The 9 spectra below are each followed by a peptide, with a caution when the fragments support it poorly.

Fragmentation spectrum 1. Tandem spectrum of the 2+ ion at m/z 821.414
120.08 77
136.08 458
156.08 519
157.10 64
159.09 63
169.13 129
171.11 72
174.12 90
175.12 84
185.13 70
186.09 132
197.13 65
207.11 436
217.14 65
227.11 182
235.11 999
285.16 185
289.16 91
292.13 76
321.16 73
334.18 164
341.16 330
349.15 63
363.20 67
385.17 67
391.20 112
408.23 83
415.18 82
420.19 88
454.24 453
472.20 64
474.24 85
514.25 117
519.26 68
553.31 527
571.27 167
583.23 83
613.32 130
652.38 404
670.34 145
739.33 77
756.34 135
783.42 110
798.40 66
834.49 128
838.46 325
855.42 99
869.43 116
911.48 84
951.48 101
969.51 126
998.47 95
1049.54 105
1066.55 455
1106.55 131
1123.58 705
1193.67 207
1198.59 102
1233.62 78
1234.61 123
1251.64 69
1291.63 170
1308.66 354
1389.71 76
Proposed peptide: YAVGQGPMWVVINAH, almost certain, 98%
Modified residues: none
Molecular formula: C76H112N20O19S
Cleavages seen: 13 of 14
Protein match: 6-phosphogluconolactonase (pgl, A0ABD0BUN2)
Observed mass: 1640.813 Da
Interpreted peaks: 235.11 b2, 1123.58 y10, 553.31 y5, 156.08 y1, 136.08 Y immonium, 1066.55 y9, 454.24 y4, 207.11 a2, 652.38 y6, 1308.66 y12, 341.16 y3, 838.46 y7, 285.16 int. VGQ, 227.11 y2, 1291.63 y12-17, 334.18 b3, 186.09 int. GQ, 1106.55 y10-17, 613.32 int. PMWVV, 969.51 y8, 1234.61 y11-17, 514.25 int. PMWV, 391.20 b4, 415.18 int. PMW, 171.11 int. AV, 1251.64 y11, 519.26 b5, 363.20 a4, 157.10 int. VG, 472.20 int. GPMW, 159.09 W immonium

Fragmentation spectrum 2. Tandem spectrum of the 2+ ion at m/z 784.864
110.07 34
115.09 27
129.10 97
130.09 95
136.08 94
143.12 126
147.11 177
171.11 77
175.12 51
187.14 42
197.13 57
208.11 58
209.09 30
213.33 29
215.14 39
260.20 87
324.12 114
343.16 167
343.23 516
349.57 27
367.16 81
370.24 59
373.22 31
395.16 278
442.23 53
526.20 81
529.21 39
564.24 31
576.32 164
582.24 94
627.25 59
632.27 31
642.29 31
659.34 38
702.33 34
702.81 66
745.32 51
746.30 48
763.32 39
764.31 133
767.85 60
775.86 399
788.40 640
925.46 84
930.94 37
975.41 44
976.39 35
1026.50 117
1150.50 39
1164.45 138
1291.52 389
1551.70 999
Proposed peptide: QPDAMTHPDGMQIK, highly likely, 90%
Modified residues: none
Molecular formula: C65H105N19O22S2
Cleavages seen: 6 of 13
Protein match: Catabolite activator protein (crp, A0A094XFJ0)
Observed mass: 1567.713 Da
Interpreted peaks: 788.40 y7, 775.86 parent-18^2, 1291.52 b12-18, 395.16 b4-17, 147.11 y1, 576.32 y5, 1164.45 b11-17, 764.31 b7-17, 1026.50 y9, 324.12 b3-17, 129.10 y1-18, 130.09 y1-17, 582.24 b11-18^2, 260.20 y2, 925.46 y8, 526.20 b5-17, 702.81 b13-18^2, 627.25 b6-17, 370.24 y3-18, 208.11 b2-18, 975.41 b9-18, 763.32 b7-18, 976.39 b9-17, 110.07 H immonium, 642.29 int. PDGMQI, 209.09 b2-17

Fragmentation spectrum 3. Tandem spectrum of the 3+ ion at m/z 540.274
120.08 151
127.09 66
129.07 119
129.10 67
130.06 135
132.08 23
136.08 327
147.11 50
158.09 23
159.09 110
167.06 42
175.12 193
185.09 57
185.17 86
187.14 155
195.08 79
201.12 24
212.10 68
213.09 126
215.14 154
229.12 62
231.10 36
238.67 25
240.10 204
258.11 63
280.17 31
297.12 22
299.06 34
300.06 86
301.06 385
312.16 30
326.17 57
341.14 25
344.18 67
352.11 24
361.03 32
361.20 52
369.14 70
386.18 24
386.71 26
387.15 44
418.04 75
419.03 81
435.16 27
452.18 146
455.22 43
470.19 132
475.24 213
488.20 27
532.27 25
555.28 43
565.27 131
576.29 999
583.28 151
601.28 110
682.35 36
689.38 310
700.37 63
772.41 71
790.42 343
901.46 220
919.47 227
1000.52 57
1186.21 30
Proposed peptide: EQETLVETLTNWR, almost certain, 99%
Modified residues: none
Molecular formula: C70H111N19O25
Cleavages seen: 11 of 12
Observed mass: 1617.800 Da
Interpreted peaks: 576.29 y4, 790.42 y6, 689.38 y5, 919.47 y7, 901.46 y7-18, 475.24 y3, 240.10 b2-18, 175.12 y1, 187.14 int. TL-28, 215.14 int. TL, 583.28 b5-18, 470.19 b4-18, 213.09 int. ET-18, 159.09 W immonium, 601.28 b5, 772.41 y6-18, 369.14 b3-18, 344.18 y2-17, 258.11 b2, 229.12 int. VE, 1000.52 y8-18, 361.20 y2, 387.15 b3, 231.10 int. ET, 682.35 b6-18, 488.20 b4, 386.71 y6-18^2, 201.12 int. VE-28, 158.09 y1-17

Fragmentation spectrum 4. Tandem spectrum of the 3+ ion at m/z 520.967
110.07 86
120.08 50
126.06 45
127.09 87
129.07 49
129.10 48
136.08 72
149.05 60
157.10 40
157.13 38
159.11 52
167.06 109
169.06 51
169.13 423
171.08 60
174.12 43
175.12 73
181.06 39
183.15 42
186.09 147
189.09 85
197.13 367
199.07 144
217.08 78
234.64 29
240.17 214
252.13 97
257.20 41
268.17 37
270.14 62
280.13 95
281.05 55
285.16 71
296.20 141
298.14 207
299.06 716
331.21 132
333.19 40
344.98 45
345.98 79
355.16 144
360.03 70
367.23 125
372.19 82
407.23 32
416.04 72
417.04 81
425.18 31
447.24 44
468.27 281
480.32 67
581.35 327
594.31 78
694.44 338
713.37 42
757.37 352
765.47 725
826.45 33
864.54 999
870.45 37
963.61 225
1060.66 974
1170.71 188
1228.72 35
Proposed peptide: ESVGQPVVALIHGVR, almost certain, 99%
Modified residues: none
Molecular formula: C69H117N21O20
Cleavages seen: 10 of 14
Protein match: GTP pyrophosphokinase (relA, A0A7H8UDI5)
Observed mass: 1559.879 Da
Interpreted peaks: 864.54 y8, 1060.66 y10, 765.47 y7, 169.13 int. PV-28, 197.13 int. PV, 694.44 y6, 581.35 y5, 468.27 y4, 963.61 y9, 298.14 b3-18, 186.09 int. GQ, 199.07 b2-18, 355.16 b4-18, 296.20 int. PVV, 331.21 y3, 367.23 int. PVVA, 110.07 H immonium, 189.09 a2, 372.19 int. SVGQ, 217.08 b2, 175.12 y1, 285.16 int. VGQ, 480.32 int. PVVAL, 129.10 int. VG-28, 157.10 int. VG, 1228.72 y12-17, 234.64 y4^2

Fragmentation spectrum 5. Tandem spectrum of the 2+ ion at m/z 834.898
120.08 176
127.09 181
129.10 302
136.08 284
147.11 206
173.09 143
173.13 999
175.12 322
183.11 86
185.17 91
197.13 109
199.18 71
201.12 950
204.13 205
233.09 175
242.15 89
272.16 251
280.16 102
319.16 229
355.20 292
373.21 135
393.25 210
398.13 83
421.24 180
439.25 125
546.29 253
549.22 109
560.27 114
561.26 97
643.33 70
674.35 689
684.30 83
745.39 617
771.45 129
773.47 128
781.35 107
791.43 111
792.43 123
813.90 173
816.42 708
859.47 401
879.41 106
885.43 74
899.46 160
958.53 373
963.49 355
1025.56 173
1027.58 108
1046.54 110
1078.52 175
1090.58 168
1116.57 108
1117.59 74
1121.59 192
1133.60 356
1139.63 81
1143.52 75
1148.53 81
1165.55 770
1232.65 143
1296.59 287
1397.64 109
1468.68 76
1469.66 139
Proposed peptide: TVATMSDFAAGANIDGK, almost certain, 99%
Modified residues: none
Molecular formula: C70H113N19O26S
Cleavages seen: 13 of 16
Protein match: Proline--tRNA ligase (proS, A0A7H8U965)
Observed mass: 1667.781 Da
Interpreted peaks: 173.13 a2, 201.12 b2, 1165.55 y12, 816.42 y9, 674.35 y7, 745.39 y8, 963.49 y10, 129.10 y1-18, 355.20 b4-18, 1296.59 y13, 546.29 y5, 272.16 b3, 319.16 y3, 147.11 y1, 204.13 y2, 120.08 F immonium, 1078.52 y11, 233.09 int. TM, 173.09 int. AT, 373.21 b4, 1397.64 y14, 183.11 b2-18, 1148.53 y12-17, 1468.68 y15

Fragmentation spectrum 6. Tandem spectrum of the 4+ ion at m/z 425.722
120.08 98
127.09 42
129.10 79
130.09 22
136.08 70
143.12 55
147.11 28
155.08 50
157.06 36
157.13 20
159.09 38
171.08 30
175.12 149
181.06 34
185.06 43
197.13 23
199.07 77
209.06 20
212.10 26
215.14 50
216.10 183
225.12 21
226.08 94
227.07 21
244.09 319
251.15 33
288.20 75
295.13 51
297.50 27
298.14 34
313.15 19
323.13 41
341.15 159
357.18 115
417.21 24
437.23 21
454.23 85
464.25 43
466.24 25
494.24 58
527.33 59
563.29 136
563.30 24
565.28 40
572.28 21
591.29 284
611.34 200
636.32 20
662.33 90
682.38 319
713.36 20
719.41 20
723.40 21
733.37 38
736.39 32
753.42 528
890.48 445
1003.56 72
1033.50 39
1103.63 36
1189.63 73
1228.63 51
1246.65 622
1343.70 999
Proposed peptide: NELPGGEIHAAWHLR, about even, 50%; else NELPGGEIHAAWHIR, about even, 50%
Observed mass: 1698.859 Da
Interpreted peaks (first sequence): 1343.70 y12, 1246.65 y11, 753.42 y6, 890.48 y7, 682.38 y5, 244.09 b2, 591.29 int. PGGEIH, 611.34 y4, 216.10 a2, 341.15 int. PGGE, 175.12 y1, 357.18 b3, 226.08 b2-18, 454.23 b4, 288.20 y2, 1189.63 y10, 1003.56 y8, 1228.63 y11-18, 155.08 int. PG, 127.09 int. PG-28, 159.09 W immonium, 251.15 int. IH, 736.39 y6-17, 297.50 y7^3, 212.10 int. PGG, 437.23 y7-17^2, 227.07 b2-17

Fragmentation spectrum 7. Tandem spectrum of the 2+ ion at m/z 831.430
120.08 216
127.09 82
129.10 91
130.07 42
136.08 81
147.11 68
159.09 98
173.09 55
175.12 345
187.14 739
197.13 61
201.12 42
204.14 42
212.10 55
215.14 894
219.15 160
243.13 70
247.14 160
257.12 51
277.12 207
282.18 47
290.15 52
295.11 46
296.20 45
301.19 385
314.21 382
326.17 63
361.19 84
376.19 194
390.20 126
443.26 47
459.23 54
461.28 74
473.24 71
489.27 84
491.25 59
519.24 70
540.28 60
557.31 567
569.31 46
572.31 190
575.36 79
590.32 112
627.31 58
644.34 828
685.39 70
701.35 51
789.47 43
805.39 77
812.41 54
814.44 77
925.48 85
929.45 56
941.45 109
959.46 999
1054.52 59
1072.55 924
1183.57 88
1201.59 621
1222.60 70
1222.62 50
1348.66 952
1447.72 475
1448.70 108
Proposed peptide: TIVFELEWSPVADR, almost certain, 99%
Modified residues: none
Molecular formula: C77H116N18O23
Cleavages seen: 10 of 13
Observed mass: 1660.845 Da
Interpreted peaks: 959.46 y8, 1348.66 y11, 1072.55 y9, 215.14 b2, 644.34 y6, 187.14 a2, 1201.59 y10, 557.31 y5, 1447.72 y12, 314.21 b3, 175.12 y1, 120.08 F immonium, 277.12 int. FE, 376.19 int. VFE, 572.31 b5-18, 247.14 int. VF, 219.15 int. VF-28, 390.20 int. FEL, 590.32 b5, 941.45 y8-18, 159.09 W immonium, 1183.57 y10-18, 361.19 y3, 489.27 int. IVFE, 814.44 b7-18, 461.28 b4, 519.24 int. FELE, 243.13 int. EL, 685.39 b6-18, 197.13 b2-18, 540.28 y5-17, 627.31 y6-17, 812.41 y7-18, 290.15 y2, 296.20 b3-18

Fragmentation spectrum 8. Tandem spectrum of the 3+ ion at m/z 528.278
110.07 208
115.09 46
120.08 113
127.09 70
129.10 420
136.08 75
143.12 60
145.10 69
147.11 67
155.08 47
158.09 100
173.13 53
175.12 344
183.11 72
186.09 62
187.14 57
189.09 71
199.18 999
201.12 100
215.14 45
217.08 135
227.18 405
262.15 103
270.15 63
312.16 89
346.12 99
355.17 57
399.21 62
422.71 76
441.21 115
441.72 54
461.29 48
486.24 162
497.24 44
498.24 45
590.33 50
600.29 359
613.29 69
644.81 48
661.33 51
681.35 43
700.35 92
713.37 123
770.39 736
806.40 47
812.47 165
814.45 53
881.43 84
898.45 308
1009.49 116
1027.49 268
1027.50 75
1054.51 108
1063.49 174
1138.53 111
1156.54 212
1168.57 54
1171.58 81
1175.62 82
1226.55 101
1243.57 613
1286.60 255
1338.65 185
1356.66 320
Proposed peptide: IIISEEQGLNSHSR, almost certain, 99%
Modified residues: none
Molecular formula: C66H111N21O24
Cleavages seen: 12 of 13
Observed mass: 1581.812 Da
Interpreted peaks: 199.18 a2, 770.39 y7, 1243.57 y11, 227.18 b2, 600.29 y5, 175.12 y1, 1356.66 y12, 898.45 y8, 1027.49 y9, 1156.54 y10, 110.07 H immonium, 1338.65 y12-18, 486.24 y4, 217.08 int. SE, 713.37 y6, 1009.49 y9-18, 441.21 y8-17^2, 1138.53 y10-18, 262.15 y2, 201.12 int. IS, 158.09 y1-17, 346.12 int. SEE, 881.43 y8-17, 183.11 int. IS-18, 189.09 int. SE-28, 613.29 y11-18^2, 399.21 y3, 186.09 int. QG, 173.13 int. IS-28

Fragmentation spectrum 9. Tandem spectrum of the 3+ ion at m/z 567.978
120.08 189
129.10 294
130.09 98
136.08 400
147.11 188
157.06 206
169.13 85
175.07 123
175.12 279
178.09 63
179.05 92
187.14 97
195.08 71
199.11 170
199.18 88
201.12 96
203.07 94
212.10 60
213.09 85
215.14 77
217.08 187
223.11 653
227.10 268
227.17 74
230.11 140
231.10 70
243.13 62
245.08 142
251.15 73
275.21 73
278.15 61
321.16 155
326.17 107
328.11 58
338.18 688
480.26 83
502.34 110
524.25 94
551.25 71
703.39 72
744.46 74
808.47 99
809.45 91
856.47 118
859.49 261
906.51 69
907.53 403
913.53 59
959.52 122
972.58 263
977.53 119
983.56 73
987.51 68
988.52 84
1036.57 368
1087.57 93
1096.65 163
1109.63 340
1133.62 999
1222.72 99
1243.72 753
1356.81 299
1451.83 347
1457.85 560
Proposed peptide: SYTQLHLDELTLLR, highly likely, 90%
Modified residues: none
Molecular formula: C76H124N20O24
Cleavages seen: 8 of 13
Observed mass: 1700.912 Da
Interpreted peaks: 223.11 a2, 136.08 Y immonium, 1451.83 y12, 1109.63 y9, 175.12 y1, 972.58 y8, 859.49 y7, 502.34 y4, 1222.72 y10, 480.26 int. TQLH, 744.46 y6

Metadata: Origin (species): Enterobacter cloacae. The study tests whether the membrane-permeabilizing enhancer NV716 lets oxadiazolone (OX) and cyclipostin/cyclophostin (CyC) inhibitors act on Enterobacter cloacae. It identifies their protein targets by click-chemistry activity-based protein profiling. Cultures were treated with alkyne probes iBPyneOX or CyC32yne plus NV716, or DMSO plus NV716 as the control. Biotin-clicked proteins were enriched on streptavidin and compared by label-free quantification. Cleavage enzyme: trypsin. Note that the instrument was Q Exactive Plus. These are deconvoluted peaks, so an ion of higher charge, the precursor included, can appear at its 1+ m/z.